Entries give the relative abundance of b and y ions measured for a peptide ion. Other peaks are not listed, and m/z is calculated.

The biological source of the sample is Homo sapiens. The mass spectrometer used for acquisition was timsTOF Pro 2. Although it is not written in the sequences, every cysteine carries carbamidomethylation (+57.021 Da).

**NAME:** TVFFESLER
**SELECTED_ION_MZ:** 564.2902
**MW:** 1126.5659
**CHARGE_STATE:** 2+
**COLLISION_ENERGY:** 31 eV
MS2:
201.123 21 "b2"
348.192 21 "b3"
504.278 65 "y4"
633.320 58 "y5"
780.389 100 "y6"
927.457 42 "y7"

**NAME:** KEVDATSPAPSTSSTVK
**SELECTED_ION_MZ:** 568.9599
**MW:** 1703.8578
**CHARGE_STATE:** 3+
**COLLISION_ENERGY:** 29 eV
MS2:
403.716 98 "y8++"
472.240 69 "b4"
487.761 20 "y10++"
521.293 64 "y5"
543.277 60 "b5"
622.341 48 "y6"
644.325 42 "b6"
709.373 72 "y7"
731.357 100 "b7"
806.425 38 "y8"
877.463 47 "y9"
899.447 60 "b9"
974.515 94 "y10"

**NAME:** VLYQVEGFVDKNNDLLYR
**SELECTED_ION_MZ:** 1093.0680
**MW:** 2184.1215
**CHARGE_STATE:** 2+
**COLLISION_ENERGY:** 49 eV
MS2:
376.223 47 "b3"
564.350 29 "y4"
732.393 58 "b6"
793.420 40 "y6"
907.463 100 "y7"
1150.578 24 "b10"
1150.585 32 "y9"
1249.654 27 "y10"
1681.854 22 "y14"

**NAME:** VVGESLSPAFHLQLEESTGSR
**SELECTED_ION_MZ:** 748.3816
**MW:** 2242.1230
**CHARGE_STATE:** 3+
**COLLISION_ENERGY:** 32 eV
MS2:
256.166 42 "b3"
472.240 29 "b5"
585.324 34 "b6"
628.815 100 "y11++"
683.362 50 "b13++"
765.337 31 "y7"
786.394 45 "y14++"
829.910 60 "y15++"
878.421 21 "y8"
886.452 21 "y16++"
929.968 84 "y17++"
994.490 41 "y18++"
1006.480 22 "y9"
1023.000 40 "y19++"
1072.535 37 "y20++"
1365.716 16 "b13"
1571.781 12 "y14"

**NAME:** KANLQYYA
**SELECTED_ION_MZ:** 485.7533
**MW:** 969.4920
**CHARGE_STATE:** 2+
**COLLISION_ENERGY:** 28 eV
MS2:
427.266 47 "b4"
544.240 41 "y4"
555.325 100 "b5"
718.388 96 "b6"
881.452 65 "b7"

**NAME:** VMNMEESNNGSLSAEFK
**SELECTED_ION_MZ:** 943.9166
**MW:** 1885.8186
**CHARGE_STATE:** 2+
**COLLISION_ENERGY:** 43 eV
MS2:
476.200 84 "b4"
494.261 100 "y4"
581.293 89 "y5"
605.242 32 "b5"
838.430 72 "y8"
1153.548 42 "y11"
1282.591 46 "y12"

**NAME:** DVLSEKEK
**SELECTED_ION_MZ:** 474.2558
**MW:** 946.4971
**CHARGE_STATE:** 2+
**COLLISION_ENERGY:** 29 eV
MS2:
404.250 35 "y3"
415.219 68 "b4"
533.293 45 "y4"
620.325 87 "y5"
733.409 100 "y6"
801.399 23 "b7"

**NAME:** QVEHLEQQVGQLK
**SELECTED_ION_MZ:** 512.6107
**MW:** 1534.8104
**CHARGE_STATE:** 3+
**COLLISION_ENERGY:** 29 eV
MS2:
445.277 88 "y4"
544.345 81 "y5"
672.404 93 "y6"
695.360 19 "b12++"
736.362 100 "b6"
800.462 93 "y7"
992.480 85 "b8"

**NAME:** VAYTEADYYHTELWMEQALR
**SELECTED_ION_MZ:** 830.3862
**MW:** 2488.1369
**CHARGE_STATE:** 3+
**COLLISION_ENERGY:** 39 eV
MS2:
288.203 100 "y2"
334.176 100 "b3"
435.224 66 "b4"
467.234 52 "y7++"
487.299 65 "y4"
564.266 50 "b5"
616.341 62 "y5"
707.351 95 "y11++"
722.307 48 "b12++"
747.382 44 "y6"
750.330 36 "b7"
927.928 72 "y14++"
933.461 53 "y7"
963.446 58 "y15++"
1027.967 53 "y16++"
1046.545 35 "y8"
1078.491 62 "y17++"
1160.023 71 "y18++"
1175.588 16 "y9"
1195.542 84 "y19++"
1276.635 7 "y10"
1413.694 40 "y11"

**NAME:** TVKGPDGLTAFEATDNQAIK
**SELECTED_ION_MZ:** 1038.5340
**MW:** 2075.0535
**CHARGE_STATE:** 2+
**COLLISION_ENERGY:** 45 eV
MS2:
573.336 80 "y5"
598.320 100 "b6"
768.425 34 "b8"
789.410 75 "y7"
860.447 66 "y8"
989.490 55 "y9"
1087.578 54 "b11"
1216.621 63 "b12"
1478.749 49 "y14"

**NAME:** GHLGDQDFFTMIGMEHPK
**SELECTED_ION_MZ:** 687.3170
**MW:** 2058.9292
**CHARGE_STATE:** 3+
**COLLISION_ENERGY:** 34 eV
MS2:
522.254 39 "y9++"
559.749 47 "b10++"
625.269 72 "b11++"
641.308 50 "y5"
698.329 100 "y6"
723.306 35 "b7"
811.413 44 "y7"
870.374 61 "b8"
876.890 45 "y15++"
942.454 35 "y8"

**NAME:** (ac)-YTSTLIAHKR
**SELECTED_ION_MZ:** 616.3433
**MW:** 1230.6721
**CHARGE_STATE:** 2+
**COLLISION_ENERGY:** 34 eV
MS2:
440.273 35 "y3"
495.209 33 "b4"
511.310 52 "y4"
608.293 36 "b5"
624.394 100 "y5"
721.377 23 "b6"
737.478 43 "y6"
792.414 40 "b7"
1026.605 29 "y9"

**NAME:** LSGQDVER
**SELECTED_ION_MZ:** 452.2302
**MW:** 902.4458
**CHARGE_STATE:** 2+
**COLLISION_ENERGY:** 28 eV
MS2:
304.162 38 "y2"
386.203 42 "b4"
403.230 39 "y3"
501.230 23 "b5"
518.257 54 "y4"
646.315 48 "y5"
703.337 100 "y6"
790.369 92 "y7"

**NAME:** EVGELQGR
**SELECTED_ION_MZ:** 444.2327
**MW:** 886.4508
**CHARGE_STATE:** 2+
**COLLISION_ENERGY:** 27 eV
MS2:
360.199 21 "y3"
473.283 39 "y4"
602.326 28 "y5"
656.325 23 "b6"
659.347 100 "y6"
758.416 18 "y7"